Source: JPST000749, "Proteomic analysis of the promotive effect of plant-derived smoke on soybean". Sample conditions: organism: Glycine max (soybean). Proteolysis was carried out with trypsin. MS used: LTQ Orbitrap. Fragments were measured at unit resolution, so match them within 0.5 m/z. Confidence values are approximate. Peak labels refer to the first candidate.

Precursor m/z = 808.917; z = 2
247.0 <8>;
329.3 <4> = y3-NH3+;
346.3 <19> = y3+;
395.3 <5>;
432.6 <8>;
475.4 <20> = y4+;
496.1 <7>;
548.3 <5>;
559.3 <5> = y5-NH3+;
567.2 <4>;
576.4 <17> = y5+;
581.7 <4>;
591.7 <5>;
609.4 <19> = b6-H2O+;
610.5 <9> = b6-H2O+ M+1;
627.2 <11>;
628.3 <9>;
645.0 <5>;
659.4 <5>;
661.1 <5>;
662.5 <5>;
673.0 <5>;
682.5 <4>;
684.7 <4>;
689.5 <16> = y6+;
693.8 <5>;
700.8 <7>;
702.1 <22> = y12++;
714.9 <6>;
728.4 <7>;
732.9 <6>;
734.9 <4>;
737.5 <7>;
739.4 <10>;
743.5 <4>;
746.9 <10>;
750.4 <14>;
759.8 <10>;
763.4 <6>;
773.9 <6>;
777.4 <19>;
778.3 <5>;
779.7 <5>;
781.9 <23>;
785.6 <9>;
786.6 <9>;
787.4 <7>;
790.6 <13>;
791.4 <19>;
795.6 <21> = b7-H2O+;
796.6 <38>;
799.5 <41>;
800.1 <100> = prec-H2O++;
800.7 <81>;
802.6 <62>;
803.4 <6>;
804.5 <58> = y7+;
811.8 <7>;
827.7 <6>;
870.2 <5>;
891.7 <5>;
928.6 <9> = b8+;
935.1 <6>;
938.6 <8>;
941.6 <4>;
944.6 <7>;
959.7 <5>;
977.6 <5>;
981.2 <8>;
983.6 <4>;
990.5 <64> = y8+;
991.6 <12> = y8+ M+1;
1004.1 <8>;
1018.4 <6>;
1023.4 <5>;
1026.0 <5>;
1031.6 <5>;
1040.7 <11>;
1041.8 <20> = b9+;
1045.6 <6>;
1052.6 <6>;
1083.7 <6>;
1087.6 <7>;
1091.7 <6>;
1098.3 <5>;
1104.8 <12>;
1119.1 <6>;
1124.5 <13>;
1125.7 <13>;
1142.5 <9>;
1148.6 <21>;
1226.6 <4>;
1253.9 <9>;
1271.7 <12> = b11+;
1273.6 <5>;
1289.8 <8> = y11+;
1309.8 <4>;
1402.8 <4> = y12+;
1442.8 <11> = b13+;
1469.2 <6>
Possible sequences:
1) LTLGELWDLTEGNR (99%)
Elemental formula: C71H113N19O24
Monoisotopic mass: 1615.8206 Da
Intensity explained: 36%
Precursor neutral mass: 1615.819 Da
Order not shown by the fragments: L1-T2, G4-L6, G12-N13